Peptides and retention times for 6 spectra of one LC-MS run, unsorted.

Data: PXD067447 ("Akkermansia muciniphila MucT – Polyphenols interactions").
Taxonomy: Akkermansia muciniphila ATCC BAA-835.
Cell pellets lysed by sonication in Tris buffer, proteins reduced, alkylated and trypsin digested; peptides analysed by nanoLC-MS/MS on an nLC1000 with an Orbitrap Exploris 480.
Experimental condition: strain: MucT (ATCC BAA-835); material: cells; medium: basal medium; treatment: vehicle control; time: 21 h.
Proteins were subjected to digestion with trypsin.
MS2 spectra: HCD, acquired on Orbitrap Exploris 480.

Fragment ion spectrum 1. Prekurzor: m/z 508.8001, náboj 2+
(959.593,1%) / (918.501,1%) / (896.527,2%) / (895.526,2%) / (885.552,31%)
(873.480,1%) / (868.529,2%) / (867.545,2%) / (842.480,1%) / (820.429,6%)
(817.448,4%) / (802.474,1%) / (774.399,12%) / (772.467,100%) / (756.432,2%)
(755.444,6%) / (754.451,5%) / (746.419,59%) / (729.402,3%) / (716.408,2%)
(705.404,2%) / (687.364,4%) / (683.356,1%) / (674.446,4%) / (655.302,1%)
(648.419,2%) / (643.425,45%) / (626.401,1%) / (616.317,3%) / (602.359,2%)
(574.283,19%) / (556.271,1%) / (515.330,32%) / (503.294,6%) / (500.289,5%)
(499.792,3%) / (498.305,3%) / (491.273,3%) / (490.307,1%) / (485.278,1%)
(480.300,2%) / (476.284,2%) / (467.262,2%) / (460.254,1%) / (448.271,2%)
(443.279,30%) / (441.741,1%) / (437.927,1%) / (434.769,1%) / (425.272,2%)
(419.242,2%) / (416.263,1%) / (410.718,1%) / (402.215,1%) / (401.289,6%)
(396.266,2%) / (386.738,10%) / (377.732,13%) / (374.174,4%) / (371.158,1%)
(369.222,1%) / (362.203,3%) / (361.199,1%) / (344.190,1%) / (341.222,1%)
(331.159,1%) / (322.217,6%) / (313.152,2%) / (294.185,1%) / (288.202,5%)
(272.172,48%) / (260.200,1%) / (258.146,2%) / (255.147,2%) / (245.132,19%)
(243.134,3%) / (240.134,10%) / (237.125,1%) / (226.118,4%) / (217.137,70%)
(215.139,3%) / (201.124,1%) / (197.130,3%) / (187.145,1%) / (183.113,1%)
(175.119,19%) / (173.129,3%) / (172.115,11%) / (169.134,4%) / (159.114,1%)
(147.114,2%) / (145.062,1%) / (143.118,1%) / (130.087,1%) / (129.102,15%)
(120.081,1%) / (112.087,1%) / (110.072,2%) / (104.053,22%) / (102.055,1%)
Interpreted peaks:
- 175.119: y1
- 288.202: y2
- 401.289: y3
- 515.330: y4
- 643.425: y5
- 322.217: y5²⁺
- 772.467: y6
- 386.738: y6²⁺
- 885.552: y7
- 443.279: y7²⁺
- 245.132: b2
- 374.174: b3
- 616.317: b5
- 729.402: b6
- 842.480: b7
- 498.305: y4-NH3
- 626.401: y5-NH3
- 754.451: y6-H2O
- 755.444: y6-NH3
- 377.732: y6-H2O²⁺
- 867.545: y7-H2O
- 868.529: y7-NH3
- 434.769: y7-NH3²⁺
- 217.137: a2
- 499.792: precursor-H2O²⁺
- 500.289: precursor-NH3²⁺
- 215.139: int LE-CO
- 240.134: int EK-H2O
- 243.134: int LE
- 258.146: int EK
- 102.055: imm. E
- 104.053: imm. M
- 112.087: imm. R-NH3
Match: MLEKNLIR
Match confidence: 99%
Looks chimeric with: VTTNVSLAGR (2+), giving b2 201.124, y4 416.263, y5 503.294, y6 602.359, y7 716.408, y8 817.448, y9 918.501
Elution time: 15.2 minutes

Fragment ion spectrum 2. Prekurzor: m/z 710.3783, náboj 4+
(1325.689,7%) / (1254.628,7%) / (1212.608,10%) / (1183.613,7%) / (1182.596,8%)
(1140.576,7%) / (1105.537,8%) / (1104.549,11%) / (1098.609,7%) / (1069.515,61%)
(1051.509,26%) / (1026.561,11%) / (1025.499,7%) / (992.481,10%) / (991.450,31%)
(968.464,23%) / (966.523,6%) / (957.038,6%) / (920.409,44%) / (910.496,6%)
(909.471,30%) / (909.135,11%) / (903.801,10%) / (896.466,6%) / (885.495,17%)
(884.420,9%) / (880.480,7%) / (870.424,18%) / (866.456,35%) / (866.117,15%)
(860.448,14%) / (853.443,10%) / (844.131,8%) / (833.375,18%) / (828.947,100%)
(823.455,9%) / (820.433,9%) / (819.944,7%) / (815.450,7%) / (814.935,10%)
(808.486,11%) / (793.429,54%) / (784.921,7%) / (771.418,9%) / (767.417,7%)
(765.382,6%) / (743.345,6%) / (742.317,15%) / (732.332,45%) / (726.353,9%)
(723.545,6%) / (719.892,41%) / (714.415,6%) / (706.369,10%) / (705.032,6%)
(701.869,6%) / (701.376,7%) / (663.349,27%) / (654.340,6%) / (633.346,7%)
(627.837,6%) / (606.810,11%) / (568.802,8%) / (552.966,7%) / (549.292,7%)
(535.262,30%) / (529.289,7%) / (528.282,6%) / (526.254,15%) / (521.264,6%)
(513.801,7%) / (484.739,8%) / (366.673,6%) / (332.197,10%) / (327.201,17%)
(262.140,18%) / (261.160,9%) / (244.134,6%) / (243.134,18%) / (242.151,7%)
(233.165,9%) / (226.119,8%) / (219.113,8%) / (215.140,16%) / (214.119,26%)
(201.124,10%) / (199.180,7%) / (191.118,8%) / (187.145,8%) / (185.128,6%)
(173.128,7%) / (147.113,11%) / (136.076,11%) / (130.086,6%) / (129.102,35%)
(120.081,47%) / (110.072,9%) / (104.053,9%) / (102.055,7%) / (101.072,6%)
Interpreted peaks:
- 147.113: y1
- 262.140: y2
- 742.317: y6
- 870.424: y7
- 549.292: y9²⁺
- 1212.608: y10
- 606.810: y10²⁺
- 1325.689: y11
- 663.349: y11²⁺
- 719.892: y12²⁺
- 793.429: y13²⁺
- 529.289: y13³⁺
- 828.947: y14²⁺
- 552.966: y14³⁺
- 885.495: y15²⁺
- 866.117: y22³⁺
- 909.135: y23³⁺
- 243.134: b2
- 528.282: b4
- 853.443: b7
- 968.464: b8
- 484.739: b8²⁺
- 1069.515: b9
- 535.262: b9²⁺
- 1182.596: b10
- 129.102: y1-H2O
- 130.086: y1-NH3
- 244.134: y2-H2O
- 654.340: y11-H2O²⁺
- 784.921: y13-NH3²⁺
- 819.944: y14-H2O²⁺
- 820.433: y14-NH3²⁺
- 1051.509: b9-H2O
- 526.254: b9-H2O²⁺
- 215.140: a2
- 185.128: int IA
- 191.118: int AF-CO
- 219.113: int AF
- 233.165: int FL-CO
- 261.160: int FL
- 332.197: int IAF
- 102.055: imm. E
- 120.081: imm. F
- 136.076: imm. Y
- 866.456: y22³⁺ M+1
- 909.471: y23³⁺ M+1
Match: LEERPIDDTIAFLIDKVKSTYEDK
Match confidence: 99%
Elution time: 50.6 minutes

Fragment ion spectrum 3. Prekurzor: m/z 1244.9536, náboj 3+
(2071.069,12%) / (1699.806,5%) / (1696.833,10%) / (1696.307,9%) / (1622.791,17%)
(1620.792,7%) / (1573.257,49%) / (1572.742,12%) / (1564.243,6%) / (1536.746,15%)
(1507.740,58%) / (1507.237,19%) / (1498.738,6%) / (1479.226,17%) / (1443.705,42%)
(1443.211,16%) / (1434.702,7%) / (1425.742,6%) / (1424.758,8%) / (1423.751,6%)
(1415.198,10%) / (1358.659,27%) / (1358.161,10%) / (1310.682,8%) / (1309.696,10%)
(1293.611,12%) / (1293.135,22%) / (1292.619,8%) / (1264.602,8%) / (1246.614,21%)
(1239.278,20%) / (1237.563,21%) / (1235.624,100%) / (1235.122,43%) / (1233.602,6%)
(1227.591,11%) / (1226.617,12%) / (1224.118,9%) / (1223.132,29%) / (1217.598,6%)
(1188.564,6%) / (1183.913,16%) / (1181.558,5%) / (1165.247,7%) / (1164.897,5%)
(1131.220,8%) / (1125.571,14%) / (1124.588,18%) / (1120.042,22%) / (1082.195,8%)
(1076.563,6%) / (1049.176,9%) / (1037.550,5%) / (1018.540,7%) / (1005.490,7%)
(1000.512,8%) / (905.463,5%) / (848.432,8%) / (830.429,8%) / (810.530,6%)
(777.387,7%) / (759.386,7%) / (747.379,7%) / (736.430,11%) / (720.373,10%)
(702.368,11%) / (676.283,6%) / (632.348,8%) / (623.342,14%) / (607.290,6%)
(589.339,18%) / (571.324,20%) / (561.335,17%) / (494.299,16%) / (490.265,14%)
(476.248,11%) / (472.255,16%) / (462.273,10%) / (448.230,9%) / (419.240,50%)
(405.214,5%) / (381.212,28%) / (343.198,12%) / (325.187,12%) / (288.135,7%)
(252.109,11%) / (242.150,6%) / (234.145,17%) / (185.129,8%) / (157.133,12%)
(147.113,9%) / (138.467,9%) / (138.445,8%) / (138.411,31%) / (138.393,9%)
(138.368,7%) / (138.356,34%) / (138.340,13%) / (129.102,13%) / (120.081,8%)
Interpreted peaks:
- 147.113: y1
- 234.145: y2
- 381.212: y3
- 494.299: y4
- 623.342: y5
- 736.430: y6
- 1037.550: y9
- 1124.588: y10
- 1309.696: y12
- 1423.751: y13
- 1235.122: y23²⁺
- 1292.619: y24²⁺
- 1358.161: y25²⁺
- 1443.211: y27²⁺
- 1507.237: y29²⁺
- 1572.742: y30²⁺
- 185.129: b2
- 242.150: b3
- 343.198: b4
- 490.265: b5
- 589.339: b6
- 720.373: b7
- 777.387: b8
- 848.432: b9
- 905.463: b10
- 1018.540: b11
- 1264.602: b13
- 1434.702: b29²⁺
- 129.102: y1-H2O
- 1226.617: y23-NH3²⁺
- 1498.738: y29-NH3²⁺
- 1564.243: y30-NH3²⁺
- 325.187: b4-H2O
- 472.255: b5-H2O
- 571.324: b6-H2O
- 702.368: b7-H2O
- 759.386: b8-H2O
- 830.429: b9-H2O
- 1000.512: b11-H2O
- 1246.614: b13-H2O
- 157.133: a2
- 462.273: a5
- 1239.278: precursor-NH3³⁺
- 405.214: int GTFV
- 120.081: imm. F
- 1235.624: y23²⁺ M+1
- 1358.659: y25²⁺ M+1
- 1424.758: y13 M+1
- 1443.705: y27²⁺ M+1
- 1507.740: y29²⁺ M+1
Match: ALGTFVMGAGLMDPNKMNSSSSLNGKSTAEIEIFSK
Match confidence: 99%
Elution time: 39.0 minutes

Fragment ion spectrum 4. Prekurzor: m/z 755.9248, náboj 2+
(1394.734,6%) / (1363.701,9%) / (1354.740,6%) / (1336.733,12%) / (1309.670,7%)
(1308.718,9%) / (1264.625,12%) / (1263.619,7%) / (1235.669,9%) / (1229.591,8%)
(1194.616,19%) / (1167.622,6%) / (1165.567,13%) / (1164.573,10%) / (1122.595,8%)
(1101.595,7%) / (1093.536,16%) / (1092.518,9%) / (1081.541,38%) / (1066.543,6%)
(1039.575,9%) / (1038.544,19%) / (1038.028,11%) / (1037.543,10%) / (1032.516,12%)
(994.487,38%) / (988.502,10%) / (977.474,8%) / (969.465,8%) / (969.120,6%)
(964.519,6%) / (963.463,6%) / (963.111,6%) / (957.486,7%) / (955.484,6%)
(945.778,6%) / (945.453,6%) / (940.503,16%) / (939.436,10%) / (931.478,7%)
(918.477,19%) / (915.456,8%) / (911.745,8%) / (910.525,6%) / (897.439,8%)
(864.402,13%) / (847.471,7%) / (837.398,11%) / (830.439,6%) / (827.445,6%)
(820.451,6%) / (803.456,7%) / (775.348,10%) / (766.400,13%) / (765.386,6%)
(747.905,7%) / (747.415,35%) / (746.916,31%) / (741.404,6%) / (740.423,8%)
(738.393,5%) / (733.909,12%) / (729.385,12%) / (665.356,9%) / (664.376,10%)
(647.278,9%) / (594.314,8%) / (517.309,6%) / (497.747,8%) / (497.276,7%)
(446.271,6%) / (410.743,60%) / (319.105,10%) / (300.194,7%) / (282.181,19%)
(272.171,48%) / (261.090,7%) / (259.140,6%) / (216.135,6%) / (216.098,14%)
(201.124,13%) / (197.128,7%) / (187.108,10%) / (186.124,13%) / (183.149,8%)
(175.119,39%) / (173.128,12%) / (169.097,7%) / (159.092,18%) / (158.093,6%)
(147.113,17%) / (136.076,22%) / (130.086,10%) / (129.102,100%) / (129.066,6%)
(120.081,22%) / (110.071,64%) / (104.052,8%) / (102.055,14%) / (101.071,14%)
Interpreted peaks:
- 175.119: y1
- 446.271: y4
- 517.309: y5
- 664.376: y6
- 410.743: y7²⁺
- 187.108: b2
- 300.194: b3
- 847.471: b7
- 1122.595: b10
- 1235.669: b11
- 1336.733: b12
- 158.093: y1-NH3
- 259.140: y2-NH3
- 803.456: y7-NH3
- 918.477: y8-NH3
- 1081.541: y9-NH3
- 1194.616: y10-NH3
- 1394.734: y12-NH3
- 169.097: b2-H2O
- 282.181: b3-H2O
- 830.439: b7-NH3
- 746.916: precursor-H2O²⁺
- 747.415: precursor-NH3²⁺
- 120.081: imm. F
- 136.076: imm. Y
Match: VSLLYDRFAGLTR
Match confidence: 99%
Looks chimeric with: LIRELDVAEQLGTTEGTLRPG (3+), giving y7 729.385, y10 988.502, b9 1039.575, y11 1101.595
Elution time: 32.4 minutes

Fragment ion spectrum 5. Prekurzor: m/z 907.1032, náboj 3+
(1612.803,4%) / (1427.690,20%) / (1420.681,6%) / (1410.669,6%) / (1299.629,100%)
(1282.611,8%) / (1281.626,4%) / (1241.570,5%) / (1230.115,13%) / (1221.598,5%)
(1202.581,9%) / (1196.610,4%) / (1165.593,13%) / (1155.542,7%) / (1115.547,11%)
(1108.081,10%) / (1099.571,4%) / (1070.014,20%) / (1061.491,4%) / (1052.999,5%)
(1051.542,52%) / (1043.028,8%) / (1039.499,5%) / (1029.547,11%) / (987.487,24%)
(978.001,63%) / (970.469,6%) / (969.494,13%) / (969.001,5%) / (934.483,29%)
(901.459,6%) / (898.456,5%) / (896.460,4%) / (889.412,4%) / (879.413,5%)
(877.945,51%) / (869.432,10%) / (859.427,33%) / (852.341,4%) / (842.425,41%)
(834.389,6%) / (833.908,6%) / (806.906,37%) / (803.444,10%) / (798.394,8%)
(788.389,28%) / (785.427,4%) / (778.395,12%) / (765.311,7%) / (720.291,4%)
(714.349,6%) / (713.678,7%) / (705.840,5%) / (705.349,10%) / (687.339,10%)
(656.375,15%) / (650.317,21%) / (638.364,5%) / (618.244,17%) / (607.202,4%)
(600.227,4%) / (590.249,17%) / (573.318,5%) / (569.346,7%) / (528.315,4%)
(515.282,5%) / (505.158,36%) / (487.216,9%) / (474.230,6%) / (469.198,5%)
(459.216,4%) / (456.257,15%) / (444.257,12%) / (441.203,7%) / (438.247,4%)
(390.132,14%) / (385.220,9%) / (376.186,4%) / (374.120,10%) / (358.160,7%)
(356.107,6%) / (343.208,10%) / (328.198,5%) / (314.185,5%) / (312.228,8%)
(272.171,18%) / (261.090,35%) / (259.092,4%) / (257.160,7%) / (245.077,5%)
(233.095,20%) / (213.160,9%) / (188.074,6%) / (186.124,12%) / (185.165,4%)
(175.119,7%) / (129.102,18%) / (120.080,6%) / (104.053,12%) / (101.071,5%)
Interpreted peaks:
- 175.119: y1
- 272.171: y2
- 343.208: y3
- 444.257: y4
- 687.339: y6
- 788.389: y7
- 859.427: y8
- 987.487: y9
- 1115.547: y10
- 1202.581: y11
- 1299.629: y12
- 650.317: y12²⁺
- 1427.690: y13
- 714.349: y13²⁺
- 778.395: y14²⁺
- 1612.803: y15
- 806.906: y15²⁺
- 842.425: y16²⁺
- 877.945: y17²⁺
- 934.483: y18²⁺
- 978.001: y19²⁺
- 1051.542: y20²⁺
- 1108.081: y21²⁺
- 1165.593: y22²⁺
- 1230.115: y23²⁺
- 261.090: b2
- 390.132: b3
- 505.158: b4
- 618.244: b5
- 765.311: b6
- 852.341: b7
- 1420.681: b13
- 970.469: y9-NH3
- 1281.626: y12-H2O
- 1282.611: y12-NH3
- 1410.669: y13-NH3
- 705.349: y13-H2O²⁺
- 705.840: y13-NH3²⁺
- 798.394: y15-NH3²⁺
- 833.908: y16-NH3²⁺
- 869.432: y17-NH3²⁺
- 969.001: y19-H2O²⁺
- 1043.028: y20-NH3²⁺
- 1099.571: y21-NH3²⁺
- 1221.598: y23-NH3²⁺
- 600.227: b5-H2O
- 233.095: a2
- 590.249: a5
- 186.124: int GK
- 245.077: int ED
- 257.160: int KQ
- 259.092: int EE
- 314.185: int GKQ
- 328.198: int AAGK
- 356.107: int EED-H2O
- 358.160: int EDL
- 374.120: int EED
- 376.186: int DLF
- 385.220: int AGKQ
- 101.071: imm. Q
- 104.053: imm. M
- 120.080: imm. F
Match: MEEDLFSLAAGKQPSQQATNETAPR
Match confidence: 99%
Elution time: 30.0 minutes

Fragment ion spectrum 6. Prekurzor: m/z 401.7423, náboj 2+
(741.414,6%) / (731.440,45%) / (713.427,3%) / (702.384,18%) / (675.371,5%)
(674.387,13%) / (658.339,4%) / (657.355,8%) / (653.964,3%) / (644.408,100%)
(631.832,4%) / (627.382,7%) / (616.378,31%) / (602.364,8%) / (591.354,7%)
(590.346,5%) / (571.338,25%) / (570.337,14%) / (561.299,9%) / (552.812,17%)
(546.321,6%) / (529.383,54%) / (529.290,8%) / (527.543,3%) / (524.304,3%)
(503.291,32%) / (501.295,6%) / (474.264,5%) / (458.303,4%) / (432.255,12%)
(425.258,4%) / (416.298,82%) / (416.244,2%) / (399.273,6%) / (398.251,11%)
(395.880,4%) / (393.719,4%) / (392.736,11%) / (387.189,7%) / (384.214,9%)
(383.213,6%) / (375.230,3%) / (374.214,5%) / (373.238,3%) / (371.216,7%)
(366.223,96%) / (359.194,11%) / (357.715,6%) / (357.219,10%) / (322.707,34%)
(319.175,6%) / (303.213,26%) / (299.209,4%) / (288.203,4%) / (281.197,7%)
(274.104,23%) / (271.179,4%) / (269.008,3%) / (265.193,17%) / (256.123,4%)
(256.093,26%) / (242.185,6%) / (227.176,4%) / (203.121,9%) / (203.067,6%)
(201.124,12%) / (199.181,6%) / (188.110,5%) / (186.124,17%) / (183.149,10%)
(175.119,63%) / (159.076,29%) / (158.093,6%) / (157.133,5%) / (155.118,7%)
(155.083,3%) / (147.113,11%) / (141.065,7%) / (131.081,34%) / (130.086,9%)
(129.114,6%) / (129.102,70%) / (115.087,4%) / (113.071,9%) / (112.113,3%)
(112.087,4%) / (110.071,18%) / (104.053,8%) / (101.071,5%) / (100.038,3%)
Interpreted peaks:
- 175.119: y1
- 303.213: y2
- 416.298: y3
- 529.383: y4
- 265.193: y4²⁺
- 644.408: y5
- 322.707: y5²⁺
- 731.440: y6
- 366.223: y6²⁺
- 159.076: b2
- 274.104: b3
- 387.189: b4
- 158.093: y1-NH3
- 399.273: y3-NH3
- 627.382: y5-NH3
- 713.427: y6-H2O
- 357.219: y6-H2O²⁺
- 141.065: b2-H2O
- 256.093: b3-H2O
- 131.081: a2
- 359.194: a4
- 392.736: precursor-H2O²⁺
- 199.181: int IL-CO
- 203.067: int SD
- 227.176: int IL
- 242.185: int LK
- 112.087: imm. R-NH3
- 129.114: imm. R
Match: ASDILKR
Match confidence: 99%
Elution time: 9.7 minutes